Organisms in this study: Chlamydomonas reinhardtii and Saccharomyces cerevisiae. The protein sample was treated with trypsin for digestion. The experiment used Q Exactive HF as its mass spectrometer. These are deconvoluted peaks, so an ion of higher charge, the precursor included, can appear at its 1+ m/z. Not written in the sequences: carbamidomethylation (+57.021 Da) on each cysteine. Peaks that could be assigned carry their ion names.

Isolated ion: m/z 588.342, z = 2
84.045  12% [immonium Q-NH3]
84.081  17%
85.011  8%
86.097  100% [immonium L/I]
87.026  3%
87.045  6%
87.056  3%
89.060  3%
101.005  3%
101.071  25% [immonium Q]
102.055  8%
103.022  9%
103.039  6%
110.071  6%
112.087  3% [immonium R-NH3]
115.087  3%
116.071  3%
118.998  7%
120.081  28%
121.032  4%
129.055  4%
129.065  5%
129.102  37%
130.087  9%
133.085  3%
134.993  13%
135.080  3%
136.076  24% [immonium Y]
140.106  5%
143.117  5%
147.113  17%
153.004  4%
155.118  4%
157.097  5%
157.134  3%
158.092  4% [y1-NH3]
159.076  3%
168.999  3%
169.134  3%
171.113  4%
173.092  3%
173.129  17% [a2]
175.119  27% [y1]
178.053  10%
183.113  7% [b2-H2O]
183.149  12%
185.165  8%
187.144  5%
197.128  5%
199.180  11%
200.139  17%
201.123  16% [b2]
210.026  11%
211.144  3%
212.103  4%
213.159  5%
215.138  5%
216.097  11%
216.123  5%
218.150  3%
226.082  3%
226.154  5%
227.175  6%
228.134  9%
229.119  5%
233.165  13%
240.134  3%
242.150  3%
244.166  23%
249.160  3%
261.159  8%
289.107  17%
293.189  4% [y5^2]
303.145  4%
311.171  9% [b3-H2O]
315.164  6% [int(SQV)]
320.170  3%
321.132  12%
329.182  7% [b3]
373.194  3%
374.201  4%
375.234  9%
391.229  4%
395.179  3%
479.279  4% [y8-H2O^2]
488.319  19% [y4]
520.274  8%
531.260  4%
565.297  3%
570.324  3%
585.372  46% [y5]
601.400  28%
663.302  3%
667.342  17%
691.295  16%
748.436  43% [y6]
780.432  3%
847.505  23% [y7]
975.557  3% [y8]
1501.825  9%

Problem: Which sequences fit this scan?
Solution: LSQVYPTLVR [98%]

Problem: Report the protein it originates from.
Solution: Cop9 signalosome complex subunit 12 (CSN12, P47130, Saccharomyces cerevisiae), residues 296 to 305.

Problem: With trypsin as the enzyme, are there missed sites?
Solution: The peptide contains none.

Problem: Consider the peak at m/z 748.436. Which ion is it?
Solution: m/z 748.436 is labelled y6, which refers to the last 6 residues (YPTLVR), charge 1+.